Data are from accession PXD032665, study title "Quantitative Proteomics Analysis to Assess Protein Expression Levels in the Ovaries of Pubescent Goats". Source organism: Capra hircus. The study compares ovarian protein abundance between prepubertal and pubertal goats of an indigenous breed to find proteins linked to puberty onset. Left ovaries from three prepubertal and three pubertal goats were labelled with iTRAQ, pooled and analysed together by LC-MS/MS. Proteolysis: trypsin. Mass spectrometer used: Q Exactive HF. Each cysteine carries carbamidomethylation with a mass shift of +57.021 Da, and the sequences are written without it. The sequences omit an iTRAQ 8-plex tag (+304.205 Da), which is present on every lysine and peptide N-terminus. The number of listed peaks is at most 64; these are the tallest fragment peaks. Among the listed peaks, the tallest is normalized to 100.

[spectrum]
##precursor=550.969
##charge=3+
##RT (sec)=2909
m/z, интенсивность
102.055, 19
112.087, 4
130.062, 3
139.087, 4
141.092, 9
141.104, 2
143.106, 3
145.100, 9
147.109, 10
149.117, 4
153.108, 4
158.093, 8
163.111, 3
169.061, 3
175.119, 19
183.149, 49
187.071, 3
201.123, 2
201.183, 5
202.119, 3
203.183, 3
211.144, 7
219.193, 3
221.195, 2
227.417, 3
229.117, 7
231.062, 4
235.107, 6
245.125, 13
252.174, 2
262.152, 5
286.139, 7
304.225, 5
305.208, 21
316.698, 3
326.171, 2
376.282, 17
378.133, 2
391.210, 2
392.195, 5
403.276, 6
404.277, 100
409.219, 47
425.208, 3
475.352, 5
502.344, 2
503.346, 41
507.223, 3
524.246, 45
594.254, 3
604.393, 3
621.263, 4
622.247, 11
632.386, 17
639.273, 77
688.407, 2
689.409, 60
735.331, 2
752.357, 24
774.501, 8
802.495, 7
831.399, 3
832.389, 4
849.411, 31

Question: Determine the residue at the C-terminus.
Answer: R, that is, arginine.

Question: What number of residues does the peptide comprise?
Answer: The peptide has 12 residues.

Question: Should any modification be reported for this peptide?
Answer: Yes - deamidation on N8.

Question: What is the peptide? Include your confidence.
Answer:
1. VVEGLPIN(deam)DFSR [very strong, 99%]

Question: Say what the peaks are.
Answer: y1 = 175.119, y2 = 262.152, y3 = 409.219, y4 = 524.246, y5 = 639.273, y6 = 752.357, y7 = 849.411, y7^2+ = 425.208, b1 = 404.277, b2 = 503.346, b3 = 632.386, b4 = 689.409, b5 = 802.495, y1-17 = 158.093, y2-17 = 245.125, y3-18 = 391.210, y3-17 = 392.195, y4-17 = 507.223, y5-18 = 621.263, y5-17 = 622.247, y6-17 = 735.331, y7-18 = 831.399, y7-17 = 832.389, a1 = 376.282, a2 = 475.352, a3 = 604.393, a5 = 774.501, internal-EG-18 = 169.061, internal-LP-28 = 183.149, internal-EG = 187.071, internal-VE-28 = 201.123, internal-LP = 211.144, internal-VE = 229.117, internal-N(deam)D = 231.062, internal-FS = 235.107, internal-VEG = 286.139, internal-PIN(deam) = 326.171, imm(E) = 102.055, imm(R-17) = 112.087

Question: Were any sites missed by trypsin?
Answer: Zero missed sites.

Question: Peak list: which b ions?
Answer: b1, b2, b3, b4 and b5.